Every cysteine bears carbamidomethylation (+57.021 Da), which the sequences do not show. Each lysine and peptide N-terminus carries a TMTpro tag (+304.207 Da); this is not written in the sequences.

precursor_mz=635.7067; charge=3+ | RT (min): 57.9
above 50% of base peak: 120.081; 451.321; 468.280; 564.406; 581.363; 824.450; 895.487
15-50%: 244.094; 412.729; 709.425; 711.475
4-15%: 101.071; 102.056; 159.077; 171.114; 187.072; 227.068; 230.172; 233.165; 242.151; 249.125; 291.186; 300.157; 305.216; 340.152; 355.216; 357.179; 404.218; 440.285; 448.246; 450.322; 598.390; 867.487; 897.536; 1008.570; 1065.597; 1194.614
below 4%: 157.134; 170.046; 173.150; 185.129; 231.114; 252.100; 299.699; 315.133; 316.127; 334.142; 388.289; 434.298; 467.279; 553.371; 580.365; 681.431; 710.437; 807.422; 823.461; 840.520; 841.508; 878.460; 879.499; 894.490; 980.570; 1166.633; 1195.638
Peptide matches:
  YLQDALGEFIK | 99%
Modifications: only the fixed ones
Monoisotopic mass: 1904.0904 Da
Error: +4.1 ppm
Bond coverage: 10 of 10
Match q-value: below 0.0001
Measured neutral mass: 1904.098 Da
Order not fixed by the main ion series: none
Matched peaks: imm(Q) (101.071), imm(E) (102.056), imm(F) (120.081), int(AL-CO) (157.134), int(DA-CO) (159.077), int(LG) (171.114), int(AL) (185.129), int(DA) (187.072), int(LQ) (242.151), int(QD) (244.094), int(DAL) (300.157), cleaved tag (305.216), int(QDA) (315.133), int(GEF) (334.142), int(LQD) (357.179), y1-NH3+ (434.298), a1+ (440.285), y1+ (451.321), b1+ (468.280), a2+ (553.371), y2+ (564.406), b2+ (581.363), a3+ (681.431), b3+ (709.425), y3+ (711.475), b4-NH3+ (807.422), b4+ (824.450), y4+ (840.520), a5+ (867.487), b5-NH3+ (878.460), b5+ (895.487), y5+ (897.536), b6+ (1008.570), b7+ (1065.597)

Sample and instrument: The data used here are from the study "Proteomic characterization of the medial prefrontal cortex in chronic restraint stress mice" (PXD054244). This one is from Mus musculus. Conditions of this sample: material: medial prefrontal cortex. Enzyme used for proteolysis: trypsin. The mass spectrometer used for acquisition was Orbitrap Fusion Lumos.